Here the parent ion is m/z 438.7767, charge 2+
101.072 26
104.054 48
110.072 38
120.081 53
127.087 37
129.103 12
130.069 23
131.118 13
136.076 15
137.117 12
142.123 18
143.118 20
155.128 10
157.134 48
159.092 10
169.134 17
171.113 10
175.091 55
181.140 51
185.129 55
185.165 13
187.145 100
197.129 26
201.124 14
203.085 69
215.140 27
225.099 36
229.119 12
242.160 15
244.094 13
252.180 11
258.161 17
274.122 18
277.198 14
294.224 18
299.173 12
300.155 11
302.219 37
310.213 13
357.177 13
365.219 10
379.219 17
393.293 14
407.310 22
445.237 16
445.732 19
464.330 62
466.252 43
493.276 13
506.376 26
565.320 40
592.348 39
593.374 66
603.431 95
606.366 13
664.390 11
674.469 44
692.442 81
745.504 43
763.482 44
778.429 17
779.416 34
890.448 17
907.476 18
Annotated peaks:
181.140 y1+
294.224 y2+
407.310 y3+
506.376 y4+
603.431 y5+
302.219 y5++
674.469 y6+
745.504 y7+
203.085 b2+
274.122 b3+
277.198 y2-NH3+
565.320 b6-H2O+
175.091 a2+
310.213 internal PVL
104.054 imm(M)
Match: MAAPVLLR[Label:13C(6)], secure
Modifications: a heavy SILAC label on R8 | Molecular formula: C33[13C]6H71N11O9S | Calculated monoisotopic mass: 875.5358 Da | Mass error: +3.4 ppm | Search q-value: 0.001 | From protein: Vitamin K epoxide reductase complex subunit 1-like protein 1 (VKORC1L1, Q8N0U8) | Position in protein: 1-8 | Order taken from the database: none

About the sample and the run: In terms of species, the sample is from Homo sapiens. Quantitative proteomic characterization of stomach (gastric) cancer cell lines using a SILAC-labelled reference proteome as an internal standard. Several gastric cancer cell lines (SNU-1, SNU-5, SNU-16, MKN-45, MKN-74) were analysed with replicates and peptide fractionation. Experimental condition: strain: SNU-16; material: cells; health: stomach cancer; fraction: fraction 6. Digestion of the proteins employed trypsin. Instrument: Q Exactive (fragmentation by HCD).